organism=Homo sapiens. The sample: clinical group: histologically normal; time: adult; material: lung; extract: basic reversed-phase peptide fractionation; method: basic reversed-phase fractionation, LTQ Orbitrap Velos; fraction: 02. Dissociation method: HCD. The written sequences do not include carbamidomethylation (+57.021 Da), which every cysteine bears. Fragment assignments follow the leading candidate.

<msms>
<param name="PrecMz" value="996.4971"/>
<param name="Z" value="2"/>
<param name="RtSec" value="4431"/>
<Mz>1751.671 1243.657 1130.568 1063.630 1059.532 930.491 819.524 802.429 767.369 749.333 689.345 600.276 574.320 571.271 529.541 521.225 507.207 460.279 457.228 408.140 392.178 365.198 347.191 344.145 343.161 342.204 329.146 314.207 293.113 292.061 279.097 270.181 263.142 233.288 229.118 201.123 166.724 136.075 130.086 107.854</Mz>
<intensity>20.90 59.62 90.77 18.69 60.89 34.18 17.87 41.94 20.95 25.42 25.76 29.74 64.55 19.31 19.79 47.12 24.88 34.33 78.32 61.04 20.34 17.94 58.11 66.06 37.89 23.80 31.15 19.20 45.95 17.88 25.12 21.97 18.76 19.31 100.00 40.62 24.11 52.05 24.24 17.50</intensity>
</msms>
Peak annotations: y3 at 347.191 | y4 at 460.279 | y5 at 574.320 | y6 at 689.345 | y7 at 802.429 | y8 at 930.491 | y9 at 1059.532 | y10 at 1130.568 | y11 at 1243.657 | b2 at 229.118 | b3 at 342.204 | b4 at 457.228 | b6 at 749.333 | y1-NH3 at 130.086 | a2 at 201.123 | a3 at 314.207 | internal-DY at 279.097 | internal-YE at 293.113 | internal-AEQ at 329.146 | internal-LDN at 343.161 | internal-DLD at 344.145 | internal-DYE at 408.140 | internal-DLDY at 507.207 | internal-LDYE at 521.225 | immonium Y at 136.075
Candidate: LDLDYELAEQLDNIAEK, probability 0.99
Formula: C87H138N20O33
Share of listed intensity explained: 79%
Protein: Collagen alpha-3(VI) chain (COL6A3, P12111)
Location: 2011-2027
Species: Homo sapiens
Precursor neutral mass: 1990.980 Da
Residues whose order the peaks leave open: L1-D2, Y5-E6, A15-K17